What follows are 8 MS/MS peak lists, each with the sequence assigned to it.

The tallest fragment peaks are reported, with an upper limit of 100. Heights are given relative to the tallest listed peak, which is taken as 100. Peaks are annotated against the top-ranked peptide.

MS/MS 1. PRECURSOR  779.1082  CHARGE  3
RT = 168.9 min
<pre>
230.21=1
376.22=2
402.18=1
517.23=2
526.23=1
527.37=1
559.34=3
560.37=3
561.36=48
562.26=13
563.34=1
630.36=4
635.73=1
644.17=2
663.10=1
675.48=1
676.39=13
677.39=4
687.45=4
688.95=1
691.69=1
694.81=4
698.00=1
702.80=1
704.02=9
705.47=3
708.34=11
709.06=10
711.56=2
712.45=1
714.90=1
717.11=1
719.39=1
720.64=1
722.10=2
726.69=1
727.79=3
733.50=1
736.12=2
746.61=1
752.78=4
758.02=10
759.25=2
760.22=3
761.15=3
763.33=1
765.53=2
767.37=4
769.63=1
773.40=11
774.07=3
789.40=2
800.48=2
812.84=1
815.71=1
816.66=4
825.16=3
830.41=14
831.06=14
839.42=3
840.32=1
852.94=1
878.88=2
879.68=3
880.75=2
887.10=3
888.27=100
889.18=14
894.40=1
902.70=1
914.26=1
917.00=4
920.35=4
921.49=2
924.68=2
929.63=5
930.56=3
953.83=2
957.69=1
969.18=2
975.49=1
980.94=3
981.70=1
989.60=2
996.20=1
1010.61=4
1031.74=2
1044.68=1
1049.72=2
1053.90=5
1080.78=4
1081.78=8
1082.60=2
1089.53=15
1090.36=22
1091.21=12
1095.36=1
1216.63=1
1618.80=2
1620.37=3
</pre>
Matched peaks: {"376.22": "y1", "561.36": "y3", "676.39": "y4", "789.40": "y5", "920.35": "y6", "704.02": "y8++", "825.16": "y10++", "559.34": "b3", "687.45": "b4", "929.63": "b6", "708.34": "b8++", "774.07": "b9++", "830.41": "b10++", "888.27": "b11++", "773.40": "parent-H2O+++", "562.26": "y3 13C", "677.39": "y4 13C", "921.49": "y6 13C", "930.56": "b6 13C"}
Peptide call: [TMT6plex]-SIEQLEK[TMT6plex]EMLN[Deamidated]GQK[TMT6plex]
Assignment confidence: 99%

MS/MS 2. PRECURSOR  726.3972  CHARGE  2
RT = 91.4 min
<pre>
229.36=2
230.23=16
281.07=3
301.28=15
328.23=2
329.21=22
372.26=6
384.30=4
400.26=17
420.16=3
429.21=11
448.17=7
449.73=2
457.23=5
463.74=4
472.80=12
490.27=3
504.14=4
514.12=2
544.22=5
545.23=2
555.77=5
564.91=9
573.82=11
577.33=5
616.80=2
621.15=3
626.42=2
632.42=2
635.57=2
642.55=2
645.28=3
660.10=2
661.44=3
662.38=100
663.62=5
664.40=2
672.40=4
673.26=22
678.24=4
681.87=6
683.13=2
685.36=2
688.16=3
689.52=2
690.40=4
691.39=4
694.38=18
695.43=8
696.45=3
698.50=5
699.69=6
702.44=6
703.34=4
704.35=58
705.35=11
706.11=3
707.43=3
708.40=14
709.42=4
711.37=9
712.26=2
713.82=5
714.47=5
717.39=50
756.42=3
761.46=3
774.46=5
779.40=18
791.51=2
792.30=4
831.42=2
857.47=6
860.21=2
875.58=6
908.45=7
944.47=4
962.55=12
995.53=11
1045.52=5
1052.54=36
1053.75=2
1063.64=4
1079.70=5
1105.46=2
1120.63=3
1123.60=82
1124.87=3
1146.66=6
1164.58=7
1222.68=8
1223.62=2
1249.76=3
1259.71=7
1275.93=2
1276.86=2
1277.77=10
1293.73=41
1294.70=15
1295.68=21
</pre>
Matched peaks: {"490.27": "y4", "577.33": "y5", "779.40": "y7", "908.45": "y8", "995.53": "y9", "1052.54": "y10", "1123.60": "y11", "329.21": "b1", "400.26": "b2", "457.23": "b3", "673.26": "b5", "774.46": "b6", "875.58": "b7", "962.55": "b8", "1063.64": "b9", "1164.58": "b10", "1277.77": "b11", "661.44": "y6-NH3", "761.46": "y7-H2O", "756.42": "b6-H2O", "857.47": "b7-H2O", "944.47": "b8-H2O", "1045.52": "b9-H2O", "1146.66": "b10-H2O", "1259.71": "b11-H2O", "301.28": "a1", "429.21": "a3", "717.39": "parent-H2O++"}
Peptide call: [TMT6plex]-VAGSETTSTTLR
Assignment confidence: 99%

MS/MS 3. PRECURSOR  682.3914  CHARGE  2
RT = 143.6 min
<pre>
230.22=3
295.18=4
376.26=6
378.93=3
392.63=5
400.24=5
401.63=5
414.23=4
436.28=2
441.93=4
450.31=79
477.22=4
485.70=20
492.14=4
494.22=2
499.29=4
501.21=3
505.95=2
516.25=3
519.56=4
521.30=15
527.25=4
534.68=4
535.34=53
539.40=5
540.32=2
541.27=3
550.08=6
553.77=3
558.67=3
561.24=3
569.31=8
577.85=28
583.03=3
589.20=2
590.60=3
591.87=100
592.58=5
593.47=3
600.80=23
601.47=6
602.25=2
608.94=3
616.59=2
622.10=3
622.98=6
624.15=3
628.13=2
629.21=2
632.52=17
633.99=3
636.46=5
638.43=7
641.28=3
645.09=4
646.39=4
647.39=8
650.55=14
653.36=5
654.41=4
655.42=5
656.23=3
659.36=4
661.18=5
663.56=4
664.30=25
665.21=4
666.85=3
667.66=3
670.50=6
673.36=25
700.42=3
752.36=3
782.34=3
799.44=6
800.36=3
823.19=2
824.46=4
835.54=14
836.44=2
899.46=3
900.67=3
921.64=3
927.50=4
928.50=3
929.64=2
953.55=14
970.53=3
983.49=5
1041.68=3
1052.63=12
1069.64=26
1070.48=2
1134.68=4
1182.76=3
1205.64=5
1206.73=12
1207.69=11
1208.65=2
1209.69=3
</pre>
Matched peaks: {"295.18": "y2", "400.24": "b2", "499.29": "b3", "655.42": "b4", "899.46": "b6", "450.31": "b6++", "970.53": "b7", "485.70": "b7++", "1069.64": "b8", "535.34": "b8++", "1182.76": "b9", "591.87": "b9++", "376.26": "y3-H2O", "638.43": "b4-NH3", "953.55": "b7-NH3", "1052.63": "b8-NH3", "673.36": "parent-H2O++", "1070.48": "b8 13C"}
Peptide call: [TMT6plex]-GLVREDAVLY
Assignment confidence: 99%

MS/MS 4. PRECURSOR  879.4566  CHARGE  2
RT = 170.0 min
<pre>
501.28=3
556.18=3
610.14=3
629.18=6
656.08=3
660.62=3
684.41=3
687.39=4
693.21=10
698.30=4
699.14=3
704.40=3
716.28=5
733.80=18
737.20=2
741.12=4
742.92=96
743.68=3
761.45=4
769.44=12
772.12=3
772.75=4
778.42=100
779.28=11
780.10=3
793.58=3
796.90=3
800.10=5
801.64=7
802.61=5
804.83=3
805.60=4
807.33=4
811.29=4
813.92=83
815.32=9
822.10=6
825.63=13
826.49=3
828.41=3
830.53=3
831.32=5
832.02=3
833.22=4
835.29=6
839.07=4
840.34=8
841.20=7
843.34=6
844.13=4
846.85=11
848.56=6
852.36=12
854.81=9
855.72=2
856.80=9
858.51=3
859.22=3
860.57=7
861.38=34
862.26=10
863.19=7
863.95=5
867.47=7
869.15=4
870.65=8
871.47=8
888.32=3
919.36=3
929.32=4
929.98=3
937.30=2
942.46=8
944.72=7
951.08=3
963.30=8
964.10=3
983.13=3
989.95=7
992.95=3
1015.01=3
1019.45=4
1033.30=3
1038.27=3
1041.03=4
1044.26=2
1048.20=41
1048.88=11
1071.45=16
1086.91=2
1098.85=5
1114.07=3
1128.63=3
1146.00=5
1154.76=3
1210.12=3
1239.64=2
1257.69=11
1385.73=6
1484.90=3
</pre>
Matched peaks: {"501.28": "y5", "942.46": "b6", "1071.45": "b7", "1128.63": "b8", "1257.69": "b9", "1385.73": "b10", "698.30": "b4-NH3", "811.29": "b5-H2O", "1239.64": "b9-H2O"}
Peptide call: [TMT6plex]-EVEQNLEGEQVAAL
Assignment confidence: 85%
Close rivals: other [15%]

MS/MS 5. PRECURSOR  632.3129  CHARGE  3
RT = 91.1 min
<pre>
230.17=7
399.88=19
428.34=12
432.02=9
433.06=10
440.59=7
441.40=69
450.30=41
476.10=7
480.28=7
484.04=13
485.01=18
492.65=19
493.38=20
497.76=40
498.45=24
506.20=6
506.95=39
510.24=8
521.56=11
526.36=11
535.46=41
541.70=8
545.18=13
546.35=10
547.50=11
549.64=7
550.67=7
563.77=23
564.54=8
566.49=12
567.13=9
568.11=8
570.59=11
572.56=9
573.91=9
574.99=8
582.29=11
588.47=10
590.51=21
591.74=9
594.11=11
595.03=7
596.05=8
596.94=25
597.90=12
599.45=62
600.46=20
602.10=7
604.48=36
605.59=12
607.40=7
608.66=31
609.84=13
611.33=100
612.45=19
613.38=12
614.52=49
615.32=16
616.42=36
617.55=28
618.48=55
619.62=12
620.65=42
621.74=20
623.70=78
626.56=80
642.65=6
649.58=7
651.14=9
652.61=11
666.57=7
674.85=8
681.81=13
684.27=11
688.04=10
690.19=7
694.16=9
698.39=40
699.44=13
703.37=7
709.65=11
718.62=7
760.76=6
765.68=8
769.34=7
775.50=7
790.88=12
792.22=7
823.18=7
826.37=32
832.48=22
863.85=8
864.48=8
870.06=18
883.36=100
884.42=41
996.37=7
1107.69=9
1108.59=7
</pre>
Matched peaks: {"510.24": "y4", "611.33": "y5", "698.39": "y6", "769.34": "y7", "826.37": "y8", "883.36": "y9", "996.37": "y10", "480.28": "b2", "399.88": "b6++", "450.30": "b7++", "506.95": "b8++", "535.46": "b9++", "563.77": "b10++", "599.45": "b11++", "832.48": "b15++", "590.51": "b11-H2O++", "626.56": "parent-H2O+++", "612.45": "y5 13C", "699.44": "y6 13C", "884.42": "y9 13C"}
Peptide call: [TMT6plex]-IHGGGM[Oxidation]TLGGASTYDGR
Assignment confidence: 99%

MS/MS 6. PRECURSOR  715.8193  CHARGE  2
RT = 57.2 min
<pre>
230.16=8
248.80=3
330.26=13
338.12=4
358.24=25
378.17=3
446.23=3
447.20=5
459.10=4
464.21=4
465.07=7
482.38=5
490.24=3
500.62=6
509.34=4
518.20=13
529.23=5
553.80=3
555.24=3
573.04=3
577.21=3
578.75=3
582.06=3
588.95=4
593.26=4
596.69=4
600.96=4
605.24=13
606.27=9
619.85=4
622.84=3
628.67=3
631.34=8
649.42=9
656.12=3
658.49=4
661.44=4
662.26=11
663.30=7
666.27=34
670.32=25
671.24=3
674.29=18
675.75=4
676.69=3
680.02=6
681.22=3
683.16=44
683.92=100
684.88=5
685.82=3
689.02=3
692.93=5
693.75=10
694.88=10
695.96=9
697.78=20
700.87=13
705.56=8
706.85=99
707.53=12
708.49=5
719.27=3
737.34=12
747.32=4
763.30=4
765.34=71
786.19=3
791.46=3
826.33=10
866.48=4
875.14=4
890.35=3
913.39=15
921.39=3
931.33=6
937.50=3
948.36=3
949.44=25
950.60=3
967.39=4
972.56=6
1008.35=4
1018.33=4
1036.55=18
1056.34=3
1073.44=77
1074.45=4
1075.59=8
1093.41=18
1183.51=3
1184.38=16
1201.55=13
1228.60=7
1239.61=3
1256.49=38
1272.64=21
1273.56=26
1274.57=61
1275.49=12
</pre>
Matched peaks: {"338.12": "y2", "482.38": "y4", "666.27": "y6", "826.33": "y7", "913.39": "y8", "1073.44": "y9", "358.24": "b1", "518.20": "b2", "605.24": "b3", "765.34": "b4", "949.44": "b6", "1036.55": "b7", "1093.41": "b8", "1256.49": "b9", "378.17": "y3-NH3", "464.21": "y4-H2O", "747.32": "b4-H2O", "931.33": "b6-H2O", "1239.61": "b9-NH3", "330.26": "a1", "490.24": "a2", "577.21": "a3", "737.34": "a4", "921.39": "a6", "706.85": "parent-H2O++", "950.60": "b6 13C", "1074.45": "y9 13C"}
Peptide call: [TMT6plex]-QC[Carbamidomethyl]SC[Carbamidomethyl]PSSGYR
Assignment confidence: 99%

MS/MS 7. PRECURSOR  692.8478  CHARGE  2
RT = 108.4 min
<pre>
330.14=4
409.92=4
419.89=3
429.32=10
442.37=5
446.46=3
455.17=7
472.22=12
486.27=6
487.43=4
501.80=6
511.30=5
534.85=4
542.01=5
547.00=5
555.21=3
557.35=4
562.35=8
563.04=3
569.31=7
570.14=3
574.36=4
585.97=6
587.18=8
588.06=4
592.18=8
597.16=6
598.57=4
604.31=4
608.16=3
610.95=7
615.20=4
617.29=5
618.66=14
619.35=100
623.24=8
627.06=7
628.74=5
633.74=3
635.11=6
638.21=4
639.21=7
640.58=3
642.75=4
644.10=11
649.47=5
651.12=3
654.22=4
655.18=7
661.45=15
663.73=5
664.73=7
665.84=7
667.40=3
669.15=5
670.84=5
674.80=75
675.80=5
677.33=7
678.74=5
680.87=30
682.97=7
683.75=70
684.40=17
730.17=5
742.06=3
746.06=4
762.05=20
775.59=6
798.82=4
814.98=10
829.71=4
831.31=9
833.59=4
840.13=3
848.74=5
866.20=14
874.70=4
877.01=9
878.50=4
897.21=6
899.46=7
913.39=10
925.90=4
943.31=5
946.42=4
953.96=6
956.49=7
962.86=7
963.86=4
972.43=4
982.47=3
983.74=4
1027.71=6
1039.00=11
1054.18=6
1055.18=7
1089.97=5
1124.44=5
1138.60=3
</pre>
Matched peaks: {"429.32": "y4", "486.27": "y5", "913.39": "y9", "472.22": "b2", "899.46": "b6", "956.49": "b7", "455.17": "b2-NH3", "667.40": "b4-NH3", "330.14": "a1", "683.75": "parent-H2O++"}
Peptide call: [TMT6plex]-QNPDNTGPALE
Assignment confidence: 99%

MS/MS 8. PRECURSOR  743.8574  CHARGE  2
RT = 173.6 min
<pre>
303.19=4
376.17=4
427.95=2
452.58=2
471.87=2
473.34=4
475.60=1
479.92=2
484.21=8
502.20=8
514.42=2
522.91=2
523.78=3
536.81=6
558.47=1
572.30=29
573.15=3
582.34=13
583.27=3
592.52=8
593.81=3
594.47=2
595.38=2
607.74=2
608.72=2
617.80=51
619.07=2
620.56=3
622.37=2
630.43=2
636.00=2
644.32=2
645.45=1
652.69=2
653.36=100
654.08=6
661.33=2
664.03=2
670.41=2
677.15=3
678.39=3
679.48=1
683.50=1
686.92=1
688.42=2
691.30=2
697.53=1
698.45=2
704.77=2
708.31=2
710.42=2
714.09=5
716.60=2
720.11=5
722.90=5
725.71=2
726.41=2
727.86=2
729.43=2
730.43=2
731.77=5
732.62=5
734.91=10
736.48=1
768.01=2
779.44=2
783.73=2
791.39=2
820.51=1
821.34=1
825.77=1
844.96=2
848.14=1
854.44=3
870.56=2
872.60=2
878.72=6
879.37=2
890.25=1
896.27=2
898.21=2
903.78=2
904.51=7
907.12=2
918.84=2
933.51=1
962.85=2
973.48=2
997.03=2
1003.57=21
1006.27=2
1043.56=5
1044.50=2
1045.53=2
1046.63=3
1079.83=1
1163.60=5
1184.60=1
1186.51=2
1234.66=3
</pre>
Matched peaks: {"484.21": "y4", "644.32": "b4", "904.51": "b6", "1003.57": "b7", "1163.60": "b8", "1234.66": "b9", "678.39": "y6-H2O", "734.91": "parent-H2O++", "679.48": "y6-H2O 13C"}
Peptide call: [TMT6plex]-IEGDM[Oxidation]IVC[Carbamidomethyl]AAY
Assignment confidence: 90%

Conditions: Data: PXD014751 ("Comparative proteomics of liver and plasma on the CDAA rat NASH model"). The sample derives from Rattus norvegicus. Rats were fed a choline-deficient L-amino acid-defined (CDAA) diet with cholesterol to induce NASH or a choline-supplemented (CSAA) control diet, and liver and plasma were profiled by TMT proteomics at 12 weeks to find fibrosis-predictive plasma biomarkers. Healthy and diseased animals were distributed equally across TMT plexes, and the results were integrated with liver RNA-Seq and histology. Sample conditions: strain: Han Wistar (RjHan:WI); time: 12 weeks on diet; diet: CDAA and CSAA animals mixed in one TMT plex. Protease used: trypsin. Setup: Orbitrap Fusion Lumos, CID. Expect fragment mass errors of up to 0.5 m/z.